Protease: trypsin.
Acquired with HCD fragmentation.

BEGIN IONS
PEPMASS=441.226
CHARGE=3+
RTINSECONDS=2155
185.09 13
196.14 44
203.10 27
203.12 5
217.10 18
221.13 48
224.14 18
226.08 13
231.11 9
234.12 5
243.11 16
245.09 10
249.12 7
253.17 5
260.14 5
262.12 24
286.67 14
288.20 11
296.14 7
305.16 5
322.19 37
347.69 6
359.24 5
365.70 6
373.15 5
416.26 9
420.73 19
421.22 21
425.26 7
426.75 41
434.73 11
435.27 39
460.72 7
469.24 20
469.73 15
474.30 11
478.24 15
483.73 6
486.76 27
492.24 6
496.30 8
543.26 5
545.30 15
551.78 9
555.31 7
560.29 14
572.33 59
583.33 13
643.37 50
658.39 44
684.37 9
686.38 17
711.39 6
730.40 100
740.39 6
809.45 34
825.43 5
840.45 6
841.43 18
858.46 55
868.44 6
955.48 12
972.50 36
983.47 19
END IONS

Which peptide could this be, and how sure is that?
TTFNQSAHIRF (very high)

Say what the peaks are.
185.09 [b2-18], 203.10 [b2], 221.13 [int. TF-28], 231.11 [int. TF-18], 234.12 [int. FN-28], 243.11 [int. NQ], 249.12 [int. TF], 262.12 [int. FN], 286.67 [y4^2+], 296.14 [int. SAH], 305.16 [y2-17], 322.19 [y2], 365.70 [y6^2+], 420.73 [y7-18^2+], 421.22 [y7-17^2+], 435.27 [y3], 478.24 [y8-17^2+], 486.76 [y8^2+], 551.78 [y9-17^2+], 555.31 [y4-17], 560.29 [y9^2+], 572.33 [y4], 643.37 [y5], 730.40 [y6], 840.45 [y7-18], 841.43 [y7-17], 858.46 [y7], 955.48 [y8-17], 972.50 [y8]

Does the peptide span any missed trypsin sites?
After R10; 1 in total.